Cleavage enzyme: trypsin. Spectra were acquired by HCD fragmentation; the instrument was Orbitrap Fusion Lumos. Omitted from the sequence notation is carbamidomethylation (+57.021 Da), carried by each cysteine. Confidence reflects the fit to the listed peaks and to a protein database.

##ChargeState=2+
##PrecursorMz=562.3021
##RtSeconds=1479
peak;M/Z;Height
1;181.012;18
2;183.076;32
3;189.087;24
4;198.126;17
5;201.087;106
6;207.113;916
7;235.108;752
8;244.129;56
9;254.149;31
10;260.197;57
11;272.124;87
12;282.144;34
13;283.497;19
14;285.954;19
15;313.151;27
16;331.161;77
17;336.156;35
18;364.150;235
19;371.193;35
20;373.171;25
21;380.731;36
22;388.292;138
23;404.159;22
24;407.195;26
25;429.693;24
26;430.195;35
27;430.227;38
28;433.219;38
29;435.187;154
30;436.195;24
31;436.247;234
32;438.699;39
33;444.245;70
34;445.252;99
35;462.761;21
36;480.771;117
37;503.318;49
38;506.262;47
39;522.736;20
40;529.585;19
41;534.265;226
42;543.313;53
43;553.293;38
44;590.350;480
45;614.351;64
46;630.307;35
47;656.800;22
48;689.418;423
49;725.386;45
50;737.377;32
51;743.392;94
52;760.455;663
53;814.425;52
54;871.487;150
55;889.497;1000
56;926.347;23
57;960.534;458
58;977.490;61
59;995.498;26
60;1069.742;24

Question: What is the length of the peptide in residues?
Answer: Its length is 10 residues.

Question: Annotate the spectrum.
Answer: internal AE-H2O = 183.076; internal AE = 201.087; a2 = 207.113; b2 = 235.108; internal DK = 244.129; y2 = 260.197; internal AEA = 272.124; internal SDK-H2O = 313.151; internal SDK = 331.161; a3 = 336.156; b3 = 364.150; internal AEAV = 371.193; internal AVSD = 373.171; y7++ = 380.731; y3 = 388.292; a4 = 407.195; internal VSDK = 430.227; b4 = 435.187; y8-H2O++ = 436.247; internal SDKI = 444.245; y8++ = 445.252; y9++ = 480.771; y4 = 503.318; parent-H2O++ = 553.293; y5 = 590.350; y6 = 689.418; y7 = 760.455; y8-H2O = 871.487; y8 = 889.497; y9 = 960.534; b9 = 977.490

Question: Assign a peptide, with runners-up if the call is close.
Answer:
* YAEAVSDKIK [near certain, 99%]

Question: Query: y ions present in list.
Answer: y2, y3, y4, y5, y6, y7, y8 and y9.